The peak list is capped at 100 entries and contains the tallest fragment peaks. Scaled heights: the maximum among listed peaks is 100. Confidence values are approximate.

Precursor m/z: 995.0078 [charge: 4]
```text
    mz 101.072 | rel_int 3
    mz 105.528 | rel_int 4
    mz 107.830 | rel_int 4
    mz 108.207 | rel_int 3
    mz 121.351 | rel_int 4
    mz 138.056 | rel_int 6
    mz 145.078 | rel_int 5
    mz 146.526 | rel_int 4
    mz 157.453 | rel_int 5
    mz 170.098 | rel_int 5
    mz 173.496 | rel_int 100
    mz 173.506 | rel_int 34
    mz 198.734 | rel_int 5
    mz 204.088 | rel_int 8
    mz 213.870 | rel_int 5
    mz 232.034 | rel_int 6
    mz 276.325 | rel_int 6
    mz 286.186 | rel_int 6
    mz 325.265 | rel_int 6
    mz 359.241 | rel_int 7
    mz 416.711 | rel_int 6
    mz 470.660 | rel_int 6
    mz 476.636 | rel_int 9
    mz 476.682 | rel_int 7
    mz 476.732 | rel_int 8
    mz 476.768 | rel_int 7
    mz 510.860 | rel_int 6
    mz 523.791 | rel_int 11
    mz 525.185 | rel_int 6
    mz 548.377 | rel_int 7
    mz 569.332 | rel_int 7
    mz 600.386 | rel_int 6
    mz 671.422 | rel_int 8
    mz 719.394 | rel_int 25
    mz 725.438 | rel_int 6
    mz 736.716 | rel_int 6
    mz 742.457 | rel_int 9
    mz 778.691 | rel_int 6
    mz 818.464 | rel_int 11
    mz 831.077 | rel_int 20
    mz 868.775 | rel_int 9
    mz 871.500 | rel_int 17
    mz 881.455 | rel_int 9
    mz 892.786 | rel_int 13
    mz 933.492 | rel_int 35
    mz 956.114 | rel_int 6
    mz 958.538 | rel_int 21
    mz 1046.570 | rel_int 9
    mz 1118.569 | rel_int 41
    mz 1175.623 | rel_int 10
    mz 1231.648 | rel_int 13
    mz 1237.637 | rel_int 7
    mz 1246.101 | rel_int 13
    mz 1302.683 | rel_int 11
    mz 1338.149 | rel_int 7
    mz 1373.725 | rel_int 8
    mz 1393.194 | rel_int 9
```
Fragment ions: 359.241: y3 +AIR; 600.386: y5 +LQ; 671.422: y6 +A; 742.457: y7 +A; 871.500: y8 +E; 958.538: y9 +S; 1118.569: y10 +C(cam); 1231.648: y11 +L; 1302.683: y12 +A; 1373.725: y13 +A; 719.394: b4; 818.464: b5 +V; 933.492: b6 +D; 1046.570: b7 +L; 1175.623: b8 +E; 1246.101: b21++; 831.077: b21+++; 868.775: b22+++ +L; 1338.149: b23++ +A; 725.438: y7-NH3; 1393.194: y27-NH3++; 101.072: imm(Q)
Peptide candidates:
1. (tmtpro)-LADDVDLEQVANETHGHVGADLAALC(cam)SEAALQAIR: 90%
Modified residues: a TMTpro tag on the N-terminus and carbamidomethylation on C26 | Calculated monoisotopic mass: 3975.9921 Da | Precursor error: +2.5 ppm | Bonds covered: 16 of 34 | Source protein: Transitional endoplasmic reticulum ATPase (Vcp, Q01853) | Protein positions: 390-424 | Species: Mus musculus | Order taken from the database: L1-D4, Q9-D21, L31-Q32, A33-R35

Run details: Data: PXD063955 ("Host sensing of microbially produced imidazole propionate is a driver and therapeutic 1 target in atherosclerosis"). Taxonomy: Mus musculus. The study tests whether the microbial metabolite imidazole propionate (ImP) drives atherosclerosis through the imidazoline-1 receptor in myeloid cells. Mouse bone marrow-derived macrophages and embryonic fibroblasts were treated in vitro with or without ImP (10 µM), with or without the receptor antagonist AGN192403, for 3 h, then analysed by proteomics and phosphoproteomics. Proteolytic enzyme: trypsin. Instrument: Orbitrap Fusion, HCD.